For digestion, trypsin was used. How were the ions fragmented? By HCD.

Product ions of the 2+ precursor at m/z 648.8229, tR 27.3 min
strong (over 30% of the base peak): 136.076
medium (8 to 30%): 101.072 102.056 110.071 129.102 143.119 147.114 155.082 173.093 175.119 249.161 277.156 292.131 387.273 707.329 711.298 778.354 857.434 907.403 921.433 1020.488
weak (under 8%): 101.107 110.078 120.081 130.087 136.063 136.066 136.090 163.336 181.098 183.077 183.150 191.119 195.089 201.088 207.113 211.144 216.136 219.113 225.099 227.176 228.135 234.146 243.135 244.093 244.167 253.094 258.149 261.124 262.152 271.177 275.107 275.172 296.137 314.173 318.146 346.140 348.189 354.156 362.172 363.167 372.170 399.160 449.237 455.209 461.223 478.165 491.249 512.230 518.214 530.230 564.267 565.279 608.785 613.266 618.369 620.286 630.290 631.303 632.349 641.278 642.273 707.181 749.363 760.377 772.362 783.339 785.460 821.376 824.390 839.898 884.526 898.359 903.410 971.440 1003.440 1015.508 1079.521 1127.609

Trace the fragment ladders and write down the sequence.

Given a precursor m/z of 648.8229 and a charge of 2+, the neutral mass equals 1295.631 Da.

Starting from water plus a proton (19.018), the y series reads from the C-terminus:
y1 147.114: +128.096 = K
y2 275.172: +128.058 = Q
y4 491.249: +216.077 = possibly C + L/I, or D + T, or E + S (order not shown)
y5 620.286: +129.037 = E
y6 707.329: +87.043 = S
y7 778.354: +71.025 = A
y8 907.403: +129.049 = E
y9 1020.488: +113.085 = L/I
End of the y ladder to MH+: 276.15 = possibly L/I + Y (order not shown)

From these steps alone: [276.15]LEASE[216.077]QK. L stands for leucine or isoleucine, which have the same mass.

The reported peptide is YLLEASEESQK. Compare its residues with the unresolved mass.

276.15: YL, 276.147 by calculation
216.077: ES, 216.075 by calculation
Calculated mass 1295.625 Da; observed 1295.631 Da.

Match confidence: high, 99%
What each peak is:
imm(Q) 101.072
imm(K) 101.107
imm(E) 102.056
y1-H2O 129.102
y1-NH3 130.087
imm(Y) 136.076
y1 147.114
a2 249.161
y2-NH3 258.149
y2 275.172
b2 277.156
int(LEA) 314.173
y4 491.249
y5 620.286
y6 707.329
y7 778.354
y8 907.403
y9 1020.488